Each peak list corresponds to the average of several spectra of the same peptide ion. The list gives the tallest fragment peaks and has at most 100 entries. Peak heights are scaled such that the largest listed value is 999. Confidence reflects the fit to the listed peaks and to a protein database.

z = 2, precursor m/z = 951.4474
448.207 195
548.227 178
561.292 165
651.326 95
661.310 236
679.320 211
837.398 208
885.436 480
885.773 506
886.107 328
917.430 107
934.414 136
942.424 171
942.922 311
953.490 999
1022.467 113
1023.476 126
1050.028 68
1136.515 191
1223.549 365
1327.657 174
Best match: LYDSSISNANFELDASR
Assignment confidence: 90%
Other contenders: none close
Mods: none
Calculated mass: 1900.8803 Da
Share of listed intensity explained: 48%
Bond coverage: 6 of 16
Peaks accounted for: 448.207 is y4; 548.227 is b5-H2O; 561.292 is y5; 651.326 is a6; 661.310 is b6-H2O; 679.320 is b6; 837.398 is y7; 942.424 is precursor-H2O^2; 942.922 is precursor-NH3^2; 1022.467 is y9; 1023.476 is y9+i; 1136.515 is y10; 1223.549 is y11

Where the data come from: The sample is from Zea mays. Fragmentation technique: CID.